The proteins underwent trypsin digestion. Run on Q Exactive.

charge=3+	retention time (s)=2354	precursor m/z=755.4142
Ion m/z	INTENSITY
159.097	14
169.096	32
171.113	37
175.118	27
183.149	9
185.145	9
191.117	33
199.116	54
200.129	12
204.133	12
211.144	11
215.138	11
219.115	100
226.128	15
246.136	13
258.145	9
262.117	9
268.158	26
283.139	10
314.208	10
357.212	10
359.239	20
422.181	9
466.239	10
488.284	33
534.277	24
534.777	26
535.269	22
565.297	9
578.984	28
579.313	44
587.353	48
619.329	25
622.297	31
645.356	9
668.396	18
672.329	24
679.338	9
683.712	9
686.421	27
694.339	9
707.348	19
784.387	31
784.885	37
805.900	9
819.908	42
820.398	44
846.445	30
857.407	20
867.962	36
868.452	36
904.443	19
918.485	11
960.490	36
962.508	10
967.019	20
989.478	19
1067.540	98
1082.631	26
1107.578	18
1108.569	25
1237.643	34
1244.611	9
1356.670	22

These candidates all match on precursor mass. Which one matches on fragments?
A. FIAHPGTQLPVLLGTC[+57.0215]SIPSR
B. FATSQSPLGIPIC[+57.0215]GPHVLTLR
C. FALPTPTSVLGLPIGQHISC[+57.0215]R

Option C.

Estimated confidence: very strong, 99%
Ions assigned: 219.115 [b2+]; 1067.540 [y9+]; 867.962 [y16++]; 1237.643 [y11+]; 191.117 [a2+]; 175.118 [y1+]; 534.777 [y9++ isotope]; 619.329 [y11++]; 534.277 [y9++]; 672.329 [y5+]; 535.269 [y4+]; 967.019 [y18++]; 857.407 [y7+]; 918.485 [y17++]; 466.239 [internal QHIS]; 357.212 [internal SVLG]; 422.181 [y3+]